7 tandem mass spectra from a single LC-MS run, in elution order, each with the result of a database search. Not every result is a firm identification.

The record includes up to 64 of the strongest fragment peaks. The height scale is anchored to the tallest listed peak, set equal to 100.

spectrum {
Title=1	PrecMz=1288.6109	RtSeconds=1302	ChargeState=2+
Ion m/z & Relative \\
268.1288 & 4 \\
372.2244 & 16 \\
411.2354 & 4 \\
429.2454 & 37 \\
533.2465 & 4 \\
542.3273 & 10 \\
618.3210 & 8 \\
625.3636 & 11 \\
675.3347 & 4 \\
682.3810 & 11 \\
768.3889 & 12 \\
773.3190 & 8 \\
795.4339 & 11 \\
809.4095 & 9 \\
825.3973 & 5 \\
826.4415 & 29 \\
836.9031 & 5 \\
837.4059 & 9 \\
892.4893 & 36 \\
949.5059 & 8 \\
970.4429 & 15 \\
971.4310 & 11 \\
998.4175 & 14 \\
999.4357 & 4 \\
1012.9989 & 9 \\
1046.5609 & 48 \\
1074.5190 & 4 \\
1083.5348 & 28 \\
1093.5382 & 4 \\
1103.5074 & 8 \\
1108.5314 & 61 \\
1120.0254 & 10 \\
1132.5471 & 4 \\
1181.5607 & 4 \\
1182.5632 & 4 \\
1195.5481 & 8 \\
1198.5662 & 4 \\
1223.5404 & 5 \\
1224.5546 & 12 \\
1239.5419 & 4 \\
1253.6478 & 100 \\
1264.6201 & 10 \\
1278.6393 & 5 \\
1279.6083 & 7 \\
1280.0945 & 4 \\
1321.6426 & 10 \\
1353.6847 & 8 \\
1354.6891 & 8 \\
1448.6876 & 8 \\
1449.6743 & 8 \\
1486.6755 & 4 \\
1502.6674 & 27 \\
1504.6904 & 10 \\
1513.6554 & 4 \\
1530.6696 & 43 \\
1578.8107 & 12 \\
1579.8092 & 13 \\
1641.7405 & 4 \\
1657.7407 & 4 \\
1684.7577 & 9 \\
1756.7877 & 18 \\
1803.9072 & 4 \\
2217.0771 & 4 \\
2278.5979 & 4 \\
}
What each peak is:
* 372.2244 = y4
* 429.2454 = y5 +G
* 625.3636 = y7 +PV
* 682.3810 = y8 +G
* 795.4339 = y9 +P[Oxidation]
* 892.4893 = y10 +P
* 949.5059 = y11 +G
* 1046.5609 = y12 +P
* 1353.6847 = y15 +P[Oxidation]GH
* 1578.8107 = y18 +PGA
* 1803.9072 = y21 +PGA
* 773.3190 = b8
* 998.4175 = b11 +PGA
* 1223.5404 = b14 +PGA
* 1530.6696 = b17 +P[Oxidation]GH
* 1684.7577 = b19 +PG
* 1513.6554 = b17-NH3
* 970.4429 = a11
* 1195.5481 = a14
* 1502.6674 = a17
* 1279.6083 = precursor-H2O++
* 1280.0945 = precursor-NH3++
* 268.1288 = int. GPP[Oxidation]
* 533.2465 = int. PGAP[Oxidation]GH
* 971.4310 = a11 iso1
* 999.4357 = b11 iso1
* 1354.6891 = y15 iso1
* 1579.8092 = y18 iso1
Rank 1: GDRGENGSPGAPGAP[Oxidation]GHPGPP[Oxidation]GPVGPAGK, 0.35

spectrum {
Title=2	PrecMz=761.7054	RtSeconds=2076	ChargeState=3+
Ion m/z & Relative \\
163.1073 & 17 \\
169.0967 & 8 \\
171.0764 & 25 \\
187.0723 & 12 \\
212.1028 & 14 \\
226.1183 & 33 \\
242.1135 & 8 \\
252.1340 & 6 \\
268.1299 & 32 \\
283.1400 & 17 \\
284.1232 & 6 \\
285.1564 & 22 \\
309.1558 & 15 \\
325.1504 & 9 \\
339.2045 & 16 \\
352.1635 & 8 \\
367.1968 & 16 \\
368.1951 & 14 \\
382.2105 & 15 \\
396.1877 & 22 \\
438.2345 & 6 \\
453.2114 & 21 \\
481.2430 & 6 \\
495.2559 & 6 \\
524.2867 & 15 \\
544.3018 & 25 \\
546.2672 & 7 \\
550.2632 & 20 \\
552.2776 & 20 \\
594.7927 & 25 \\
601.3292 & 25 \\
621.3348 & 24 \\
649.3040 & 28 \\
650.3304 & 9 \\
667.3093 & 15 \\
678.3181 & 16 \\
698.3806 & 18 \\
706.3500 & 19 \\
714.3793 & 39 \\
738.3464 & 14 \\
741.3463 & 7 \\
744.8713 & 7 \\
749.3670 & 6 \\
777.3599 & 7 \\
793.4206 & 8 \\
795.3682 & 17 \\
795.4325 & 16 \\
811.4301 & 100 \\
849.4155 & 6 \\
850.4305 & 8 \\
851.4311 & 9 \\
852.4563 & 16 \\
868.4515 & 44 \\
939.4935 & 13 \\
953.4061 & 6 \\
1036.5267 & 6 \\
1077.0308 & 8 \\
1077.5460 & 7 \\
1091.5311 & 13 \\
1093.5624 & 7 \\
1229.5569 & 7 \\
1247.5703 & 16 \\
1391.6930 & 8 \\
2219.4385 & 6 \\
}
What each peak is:
* 544.3018 = y5
* 601.3292 = y6 +G
* 714.3793 = y7 +P[Oxidation]
* 811.4301 = y8 +P
* 868.4515 = y9 +G
* 939.4935 = y10 +A
* 1036.5267 = y11 +P
* 1093.5624 = y12 +G
* 1391.6930 = y16
* 744.8713 = y17++ +P
* 187.0723 = b2 +GE
* 667.3093 = b8
* 738.3464 = b9 +A
* 795.3682 = b10 +G
* 1247.5703 = b16
* 851.4311 = y9-NH3
* 649.3040 = b8-H2O
* 777.3599 = b10-H2O
* 1229.5569 = b16-H2O
* 212.1028 = int. GGP
* 226.1183 = int. AGP
* 242.1135 = int. SGP
* 252.1340 = int. GPP
* 268.1299 = int. GPP[Oxidation]
* 283.1400 = int. GPAG
* 284.1232 = int. P[Oxidation]GP[Oxidation]
* 285.1564 = int. QGV
* 309.1558 = int. GPPG
* 325.1504 = int. GGPP[Oxidation]
* 367.1968 = int. PP[Oxidation]GV
* 396.1877 = int. PPGGS
* 438.2345 = int. PP[Oxidation]GVA
* 453.2114 = int. PPGGSG
* 495.2559 = int. PP[Oxidation]GVAG
Rank 1: GEGGPP[Oxidation]GVAGPPGGSGPAGPP[Oxidation]GP[Oxidation]QGVK, 0.65

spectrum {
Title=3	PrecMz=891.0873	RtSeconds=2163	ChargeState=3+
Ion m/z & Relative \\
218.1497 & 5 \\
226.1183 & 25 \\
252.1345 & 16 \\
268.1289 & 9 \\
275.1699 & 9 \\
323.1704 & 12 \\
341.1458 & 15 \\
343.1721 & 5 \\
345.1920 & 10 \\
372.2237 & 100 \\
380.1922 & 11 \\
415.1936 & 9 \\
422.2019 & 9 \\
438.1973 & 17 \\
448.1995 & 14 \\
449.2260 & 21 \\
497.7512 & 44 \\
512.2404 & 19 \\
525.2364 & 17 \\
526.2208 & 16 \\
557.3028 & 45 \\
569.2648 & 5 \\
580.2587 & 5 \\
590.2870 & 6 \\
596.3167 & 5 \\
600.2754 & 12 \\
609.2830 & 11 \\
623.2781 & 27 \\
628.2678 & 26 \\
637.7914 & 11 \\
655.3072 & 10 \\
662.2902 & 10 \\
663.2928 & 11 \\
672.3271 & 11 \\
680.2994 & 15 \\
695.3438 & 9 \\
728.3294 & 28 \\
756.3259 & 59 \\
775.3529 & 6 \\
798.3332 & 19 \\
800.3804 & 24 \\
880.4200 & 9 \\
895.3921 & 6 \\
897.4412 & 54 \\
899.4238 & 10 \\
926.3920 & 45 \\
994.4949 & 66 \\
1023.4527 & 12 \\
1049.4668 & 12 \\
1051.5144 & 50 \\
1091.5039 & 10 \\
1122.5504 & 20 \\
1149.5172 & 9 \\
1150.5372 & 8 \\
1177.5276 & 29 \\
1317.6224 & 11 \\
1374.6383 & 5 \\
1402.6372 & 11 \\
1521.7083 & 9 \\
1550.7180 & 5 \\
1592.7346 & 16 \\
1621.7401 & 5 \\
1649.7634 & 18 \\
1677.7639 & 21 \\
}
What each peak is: none
Rank 1: unknown

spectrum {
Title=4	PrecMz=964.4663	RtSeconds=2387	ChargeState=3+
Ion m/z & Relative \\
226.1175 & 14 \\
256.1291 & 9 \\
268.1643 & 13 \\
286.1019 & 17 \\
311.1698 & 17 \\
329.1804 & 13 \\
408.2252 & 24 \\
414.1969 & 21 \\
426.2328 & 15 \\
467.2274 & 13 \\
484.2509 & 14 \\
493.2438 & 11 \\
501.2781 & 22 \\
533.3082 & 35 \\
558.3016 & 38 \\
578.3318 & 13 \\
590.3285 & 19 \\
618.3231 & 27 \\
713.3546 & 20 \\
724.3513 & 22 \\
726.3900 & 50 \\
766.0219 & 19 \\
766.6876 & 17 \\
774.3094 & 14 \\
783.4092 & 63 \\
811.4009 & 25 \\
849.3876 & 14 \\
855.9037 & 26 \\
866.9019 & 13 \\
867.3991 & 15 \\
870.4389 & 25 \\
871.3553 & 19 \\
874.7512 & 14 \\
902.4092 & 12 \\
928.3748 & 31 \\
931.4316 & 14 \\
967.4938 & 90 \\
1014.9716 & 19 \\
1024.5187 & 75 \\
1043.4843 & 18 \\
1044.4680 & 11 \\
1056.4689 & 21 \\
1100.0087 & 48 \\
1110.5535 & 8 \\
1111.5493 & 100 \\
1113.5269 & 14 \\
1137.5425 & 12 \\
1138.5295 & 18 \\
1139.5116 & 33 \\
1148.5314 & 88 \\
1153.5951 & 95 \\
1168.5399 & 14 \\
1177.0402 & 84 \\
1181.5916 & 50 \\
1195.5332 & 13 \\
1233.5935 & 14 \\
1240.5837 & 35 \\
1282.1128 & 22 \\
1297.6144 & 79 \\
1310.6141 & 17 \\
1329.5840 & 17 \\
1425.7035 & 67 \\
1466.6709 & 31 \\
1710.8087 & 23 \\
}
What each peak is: none
Rank 1: no confident match

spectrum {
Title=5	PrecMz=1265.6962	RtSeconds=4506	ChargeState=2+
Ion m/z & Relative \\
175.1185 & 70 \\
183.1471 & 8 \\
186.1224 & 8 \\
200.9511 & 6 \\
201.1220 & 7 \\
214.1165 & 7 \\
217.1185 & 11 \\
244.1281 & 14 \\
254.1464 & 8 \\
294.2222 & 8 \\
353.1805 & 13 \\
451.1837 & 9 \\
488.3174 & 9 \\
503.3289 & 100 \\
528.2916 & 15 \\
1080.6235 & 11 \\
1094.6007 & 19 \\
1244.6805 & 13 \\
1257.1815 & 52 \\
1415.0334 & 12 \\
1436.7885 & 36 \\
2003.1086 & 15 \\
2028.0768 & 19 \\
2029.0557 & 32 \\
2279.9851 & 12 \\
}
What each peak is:
* 175.1185 = y1 +R
* 503.3289 = y4 +SLK
* 1436.7885 = y12
* 2003.1086 = y17
* 214.1165 = b2 +NV
* 528.2916 = b5 +GTR
* 1094.6007 = b10
* 2028.0768 = b18
* 186.1224 = a2
* 1257.1815 = precursor-NH3++
* 201.1220 = int. SL
* 2029.0557 = b18 iso1
Rank 1: NVGTRPINLEPIFQGYIDSLKR, 0.60

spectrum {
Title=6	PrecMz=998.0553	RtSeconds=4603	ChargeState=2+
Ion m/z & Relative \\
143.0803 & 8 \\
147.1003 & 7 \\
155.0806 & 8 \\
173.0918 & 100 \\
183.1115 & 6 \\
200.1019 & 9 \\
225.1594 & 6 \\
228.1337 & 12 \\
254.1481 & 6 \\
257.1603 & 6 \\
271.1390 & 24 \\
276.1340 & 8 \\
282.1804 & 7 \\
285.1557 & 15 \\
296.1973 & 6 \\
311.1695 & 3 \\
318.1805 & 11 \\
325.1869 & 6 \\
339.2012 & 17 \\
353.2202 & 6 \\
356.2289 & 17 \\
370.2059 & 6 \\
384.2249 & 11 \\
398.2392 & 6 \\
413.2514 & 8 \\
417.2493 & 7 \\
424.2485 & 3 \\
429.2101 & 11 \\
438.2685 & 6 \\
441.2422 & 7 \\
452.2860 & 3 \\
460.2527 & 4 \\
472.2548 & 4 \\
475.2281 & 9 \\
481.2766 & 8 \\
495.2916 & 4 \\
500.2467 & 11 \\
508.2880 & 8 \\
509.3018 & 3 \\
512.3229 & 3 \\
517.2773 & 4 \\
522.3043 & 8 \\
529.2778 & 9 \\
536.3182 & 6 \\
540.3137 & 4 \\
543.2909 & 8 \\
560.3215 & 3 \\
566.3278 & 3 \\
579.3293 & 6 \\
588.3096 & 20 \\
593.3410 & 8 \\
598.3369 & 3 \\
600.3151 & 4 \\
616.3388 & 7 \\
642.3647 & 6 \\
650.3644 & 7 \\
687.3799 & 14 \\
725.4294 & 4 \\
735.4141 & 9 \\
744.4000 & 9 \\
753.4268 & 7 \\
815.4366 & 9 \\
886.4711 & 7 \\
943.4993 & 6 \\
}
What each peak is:
* 173.0918 = y2 +PG
* 143.0803 = b2 +AA
* 271.1390 = b3 +Q
* 475.2281 = b5 +FG
* 588.3096 = b6 +L
* 687.3799 = b7 +V
* 744.4000 = b8 +G
* 815.4366 = b9 +A
* 886.4711 = b10 +A
* 943.4993 = b11 +G
* 155.0806 = y2-H2O
* 254.1481 = y3-H2O
* 311.1695 = y4-H2O
* 560.3215 = a6
* 200.1019 = int. GAA
* 228.1337 = int. VGA
* 285.1557 = int. GLGG
* 318.1805 = int. FGL
* 417.2493 = int. FGLV
Rank 1: AAQFGLVGAAGLGGLGVGGLGVPG, 0.90

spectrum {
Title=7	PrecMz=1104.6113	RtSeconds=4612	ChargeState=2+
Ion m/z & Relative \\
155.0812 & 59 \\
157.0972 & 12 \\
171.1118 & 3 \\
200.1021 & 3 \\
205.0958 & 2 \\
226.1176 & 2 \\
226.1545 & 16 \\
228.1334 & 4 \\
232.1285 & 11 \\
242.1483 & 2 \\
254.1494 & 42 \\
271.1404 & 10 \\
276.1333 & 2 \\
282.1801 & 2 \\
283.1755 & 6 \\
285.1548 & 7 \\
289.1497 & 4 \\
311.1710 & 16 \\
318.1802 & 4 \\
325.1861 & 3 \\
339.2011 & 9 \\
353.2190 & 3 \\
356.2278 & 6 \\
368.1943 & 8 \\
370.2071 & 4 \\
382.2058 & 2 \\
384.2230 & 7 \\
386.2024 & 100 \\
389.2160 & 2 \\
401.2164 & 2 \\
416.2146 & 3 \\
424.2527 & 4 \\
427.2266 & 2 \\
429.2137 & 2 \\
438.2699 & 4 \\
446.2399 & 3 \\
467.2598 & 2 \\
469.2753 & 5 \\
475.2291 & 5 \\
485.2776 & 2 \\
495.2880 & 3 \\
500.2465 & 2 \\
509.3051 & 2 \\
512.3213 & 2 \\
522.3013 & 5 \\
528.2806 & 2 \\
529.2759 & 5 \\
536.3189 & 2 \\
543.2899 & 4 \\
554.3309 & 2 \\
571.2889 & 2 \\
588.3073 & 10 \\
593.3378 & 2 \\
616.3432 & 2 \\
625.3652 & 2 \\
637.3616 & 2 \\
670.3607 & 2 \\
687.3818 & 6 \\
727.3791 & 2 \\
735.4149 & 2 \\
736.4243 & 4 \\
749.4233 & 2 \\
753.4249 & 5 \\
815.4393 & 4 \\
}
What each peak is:
* 232.1285 = y3 +VGG
* 289.1497 = y4 +G
* 386.2024 = y5 +P
* 271.1404 = b3 +AAQ
* 475.2291 = b5 +FG
* 588.3073 = b6 +L
* 687.3818 = b7 +V
* 815.4393 = b9 +GA
* 571.2889 = b6-NH3
* 670.3607 = b7-NH3
* 727.3791 = b8-NH3
* 200.1021 = int. GAA
* 228.1334 = int. VGA
* 242.1483 = int. AGL
* 254.1494 = int. GVP
* 285.1548 = int. GLGG
* 311.1710 = int. GVPG
* 318.1802 = int. FGL
* 353.2190 = int. VPGV
* 446.2399 = int. QFGL
Rank 1: AAQFGLVGAAGLGGLGVGGLGVPGVGG, 0.90

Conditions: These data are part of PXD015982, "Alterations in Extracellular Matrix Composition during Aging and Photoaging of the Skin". The biological source of the sample is Homo sapiens. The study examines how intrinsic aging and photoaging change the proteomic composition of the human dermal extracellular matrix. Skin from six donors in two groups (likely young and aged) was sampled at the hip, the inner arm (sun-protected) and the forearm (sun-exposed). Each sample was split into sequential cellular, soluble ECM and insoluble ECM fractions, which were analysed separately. Conditions of this sample: material: skin, hip; extract: insoluble ECM fraction (CNBr digest). Peptides were generated by digestion with trypsin. The peptide ions were fragmented by HCD; the mass spectrometer was LTQ Orbitrap Velos.